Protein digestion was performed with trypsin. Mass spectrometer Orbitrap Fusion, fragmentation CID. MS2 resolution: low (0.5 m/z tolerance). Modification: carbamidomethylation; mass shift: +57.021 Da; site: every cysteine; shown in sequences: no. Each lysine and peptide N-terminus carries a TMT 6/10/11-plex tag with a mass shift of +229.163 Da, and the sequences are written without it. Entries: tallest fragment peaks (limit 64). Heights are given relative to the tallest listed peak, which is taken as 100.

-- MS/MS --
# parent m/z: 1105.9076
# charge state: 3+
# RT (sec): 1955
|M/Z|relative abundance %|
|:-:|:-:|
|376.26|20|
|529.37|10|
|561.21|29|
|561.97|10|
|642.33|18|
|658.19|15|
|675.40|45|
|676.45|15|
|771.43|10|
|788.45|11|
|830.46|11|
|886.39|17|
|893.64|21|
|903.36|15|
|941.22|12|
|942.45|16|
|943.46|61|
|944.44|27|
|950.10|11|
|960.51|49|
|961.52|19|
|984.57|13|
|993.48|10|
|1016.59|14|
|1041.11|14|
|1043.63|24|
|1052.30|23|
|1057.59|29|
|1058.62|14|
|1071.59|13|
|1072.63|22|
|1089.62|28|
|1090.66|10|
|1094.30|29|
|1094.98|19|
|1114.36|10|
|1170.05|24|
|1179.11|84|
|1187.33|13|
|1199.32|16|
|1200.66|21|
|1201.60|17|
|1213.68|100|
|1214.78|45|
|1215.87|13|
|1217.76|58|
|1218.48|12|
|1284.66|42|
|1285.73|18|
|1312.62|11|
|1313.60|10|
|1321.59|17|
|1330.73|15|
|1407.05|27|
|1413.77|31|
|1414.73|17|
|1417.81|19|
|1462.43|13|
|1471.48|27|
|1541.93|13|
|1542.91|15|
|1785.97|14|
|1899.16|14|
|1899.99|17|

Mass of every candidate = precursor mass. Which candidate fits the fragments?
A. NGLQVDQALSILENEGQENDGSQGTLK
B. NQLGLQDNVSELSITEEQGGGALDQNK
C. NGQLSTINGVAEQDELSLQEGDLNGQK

Answer: C
How many b and y ions does each candidate match? 4 for A, 3 for B and 25 for C.

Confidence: 99%
Peak assignments: 376.26 -> y1, 529.37 -> b3, 561.21 -> y3, 642.33 -> b4, 675.40 -> y4, 676.45 -> y4 13C, 771.43 -> b13^2+ or y5-NH3, 788.45 -> y5, 830.46 -> b6 or y13^2+, 893.64 -> b15^2+, 903.36 -> y6, 941.22 -> b16-H2O^2+, 943.46 -> b7, 944.44 -> b7 13C, 950.10 -> b16^2+, 960.51 -> y7, 961.52 -> y7 13C, 984.57 -> b17-H2O^2+, 993.48 -> b17^2+, 1016.59 -> y16^2+, 1041.11 -> b18-H2O^2+, 1052.30 -> y17^2+, 1057.59 -> b8, 1058.62 -> b8 13C, 1071.59 -> y8-H2O, 1072.63 -> y8-NH3, 1089.62 -> y8, 1090.66 -> y8 13C, 1114.36 -> b19^2+, 1187.33 -> y20^2+, 1200.66 -> y9-NH3, 1201.60 -> y9-NH3 13C, 1213.68 -> b10, 1214.78 -> b10 13C, 1217.76 -> y9, 1284.66 -> b11, 1285.73 -> b11 13C, 1321.59 -> b23^2+, 1330.73 -> y10, 1407.05 -> b25^2+, 1413.77 -> b12, 1414.73 -> b12 13C, 1417.81 -> y11, 1541.93 -> b13, 1542.91 -> b13 13C, 1785.97 -> b15